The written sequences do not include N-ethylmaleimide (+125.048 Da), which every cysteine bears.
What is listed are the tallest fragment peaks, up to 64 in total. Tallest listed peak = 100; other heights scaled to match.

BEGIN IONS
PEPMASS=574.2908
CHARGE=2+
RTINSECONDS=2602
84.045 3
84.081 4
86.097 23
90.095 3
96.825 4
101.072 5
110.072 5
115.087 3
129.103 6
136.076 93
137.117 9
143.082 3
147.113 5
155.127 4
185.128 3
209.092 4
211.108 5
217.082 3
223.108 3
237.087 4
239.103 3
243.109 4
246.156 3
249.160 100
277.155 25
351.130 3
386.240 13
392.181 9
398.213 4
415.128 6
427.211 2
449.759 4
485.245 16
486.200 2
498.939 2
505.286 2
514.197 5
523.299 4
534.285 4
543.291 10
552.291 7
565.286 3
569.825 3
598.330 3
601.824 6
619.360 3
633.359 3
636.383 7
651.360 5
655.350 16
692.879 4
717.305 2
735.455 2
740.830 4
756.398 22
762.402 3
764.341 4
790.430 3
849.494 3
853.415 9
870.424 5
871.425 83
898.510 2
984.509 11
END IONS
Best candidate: YLDTGISNEK[+8.0142] - 99%
PTMs: a heavy SILAC label on K10 | Chemical formula: C43[13C]6H78N10[15N]2O19 | Precursor mass error: +1.9 ppm | Backbone bonds with an ion: 8 of 9
Fragment matches:
84.045 → E-H2O immonium
86.097 → L/I immonium
136.076 → Y immonium
137.117 → y1-H2O
155.127 → y1
217.082 → int. DT
249.160 → a2
277.155 → b2
392.181 → b3
398.213 → y3
427.211 → y8-H2O 2+
485.245 → y4
565.286 → parent-H2O 2+
598.330 → y5
655.350 → y6
756.398 → y7
853.415 → y8-H2O
871.425 → y8
984.509 → y9

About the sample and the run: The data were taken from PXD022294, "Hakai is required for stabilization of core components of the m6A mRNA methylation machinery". The biological source of the sample is Drosophila melanogaster. Recorded for this sample: strain: S2R+; material: cells; silac mix: Hakai knockdown (heavy) vs lacZ control knockdown (light), forward. Digested with trypsin. Recorded with HCD fragmentation (instrument: Q Exactive Plus).